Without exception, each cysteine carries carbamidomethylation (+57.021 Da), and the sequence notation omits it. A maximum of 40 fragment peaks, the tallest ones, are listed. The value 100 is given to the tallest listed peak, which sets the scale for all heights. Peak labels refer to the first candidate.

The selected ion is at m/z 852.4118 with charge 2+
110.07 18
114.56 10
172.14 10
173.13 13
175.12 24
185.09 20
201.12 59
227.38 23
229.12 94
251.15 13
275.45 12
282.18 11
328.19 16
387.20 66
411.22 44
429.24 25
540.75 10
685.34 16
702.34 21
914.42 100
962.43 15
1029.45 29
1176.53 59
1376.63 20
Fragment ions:
175.12: y1+ +R
387.20: y3+ +PD
702.34: y6+ +SLD
914.42: y8+ +PD
1029.45: y9+ +D
1176.53: y10+ +F
1376.63: y12+ +TV
229.12: b2+ +VE
328.19: b3+ +V
429.24: b4+ +T
411.22: b4-H2O+
201.12: a2+
Match: VEVTVFDPDSLDPDR
How sure: 99%
Other candidates: none in contention
Modified residues: none
Chemical formula: C74H114N18O28
Calculated monoisotopic mass: 1702.8050 Da
Cleavages seen: 9 of 14
Protein's organism: Homo sapiens

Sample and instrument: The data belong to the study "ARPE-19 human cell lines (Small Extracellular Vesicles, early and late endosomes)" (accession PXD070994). Source species: Homo sapiens. Conditions of this sample: strain: ARPE-19; material: late endosomes; genotype: wild type. For digestion, trypsin was used. Spectra from Q Exactive HF.